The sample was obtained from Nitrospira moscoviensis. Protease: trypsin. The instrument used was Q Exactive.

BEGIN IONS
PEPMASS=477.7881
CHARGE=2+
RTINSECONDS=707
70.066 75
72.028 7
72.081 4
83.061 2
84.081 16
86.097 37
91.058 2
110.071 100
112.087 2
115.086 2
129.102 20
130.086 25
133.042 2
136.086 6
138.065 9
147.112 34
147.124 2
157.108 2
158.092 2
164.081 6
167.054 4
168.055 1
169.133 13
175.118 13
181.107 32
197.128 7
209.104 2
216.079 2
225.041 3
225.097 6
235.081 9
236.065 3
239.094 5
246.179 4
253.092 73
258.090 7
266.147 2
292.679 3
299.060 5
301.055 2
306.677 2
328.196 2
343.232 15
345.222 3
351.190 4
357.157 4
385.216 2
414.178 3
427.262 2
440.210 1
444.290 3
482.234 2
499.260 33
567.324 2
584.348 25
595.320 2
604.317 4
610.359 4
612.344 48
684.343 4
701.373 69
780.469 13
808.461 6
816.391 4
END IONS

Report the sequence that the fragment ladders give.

A neutral mass of 953.562 Da follows from the precursor at m/z 477.7881 with charge 2+.

y series (read from the C-terminus; start 19.018, water plus a proton):
y1 147.112: +128.094 = K
y2 246.179: +99.067 = V
y3 343.232: +97.053 = P
From: last y ion; to: whole peptide (MH+); difference: 611.34 = a gap of unknown composition

b fragments, read from the N-terminus, starting with one proton (1.007):
b ion 385.216: +384.209 = a gap of unknown composition
b ion 499.260: +114.044 = N
b ion 612.344: +113.084 = L/I
b ion 808.461: +196.117 = a gap (could be P + V, in either order)
Mass difference, last b ion to MH+ minus H2O: 128.10 = K

Partial sequence: [gap 384.209]NLPVK. Mass does not tell L from I, so L stands for either.

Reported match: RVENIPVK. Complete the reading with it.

The gap of 384.209 is RVE, calculated 384.212.
Peptide mass: 953.566 Da (calculated).

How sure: 99%
Fragment annotation: 147.11 (y1 +K), 246.18 (y2 +V), 343.23 (y3 +P), 385.22 (b3 +RVE), 499.26 (b4 +N), 612.34 (b5 +I), 306.68 (b5++), 808.46 (b7 +PV), 129.10 (y1-H2O), 130.09 (y1-NH3), 482.23 (b4-NH3), 595.32 (b5-NH3), 584.35 (a5), 780.47 (a7), 70.07 (immonium P), 72.08 (immonium V), 84.08 (immonium K-NH3), 86.10 (immonium L/I), 112.09 (immonium R-NH3)